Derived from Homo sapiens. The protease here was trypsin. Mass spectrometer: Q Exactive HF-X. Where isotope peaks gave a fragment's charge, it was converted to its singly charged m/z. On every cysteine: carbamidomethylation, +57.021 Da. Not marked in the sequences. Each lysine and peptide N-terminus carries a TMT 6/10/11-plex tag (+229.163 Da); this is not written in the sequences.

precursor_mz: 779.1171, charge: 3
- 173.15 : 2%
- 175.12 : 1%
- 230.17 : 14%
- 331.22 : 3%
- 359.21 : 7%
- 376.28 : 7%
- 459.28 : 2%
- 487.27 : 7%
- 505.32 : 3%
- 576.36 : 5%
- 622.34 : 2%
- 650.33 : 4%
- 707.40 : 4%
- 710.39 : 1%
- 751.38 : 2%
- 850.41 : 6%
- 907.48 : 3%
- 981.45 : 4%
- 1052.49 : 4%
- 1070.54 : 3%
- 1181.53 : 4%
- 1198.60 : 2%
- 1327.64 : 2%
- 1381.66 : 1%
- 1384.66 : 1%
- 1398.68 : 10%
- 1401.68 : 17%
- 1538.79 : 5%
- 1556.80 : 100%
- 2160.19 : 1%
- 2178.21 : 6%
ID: VKNQLKETTEAACR (tentative) or EACSIPGIGKRMAEK via the M+1 peak (doubtful)
The evidence is split between these peptides.
Observed mass: 2334.329 Da
Peak labels for the leading candidate:
y1: 175.12
cleaved tag: 230.17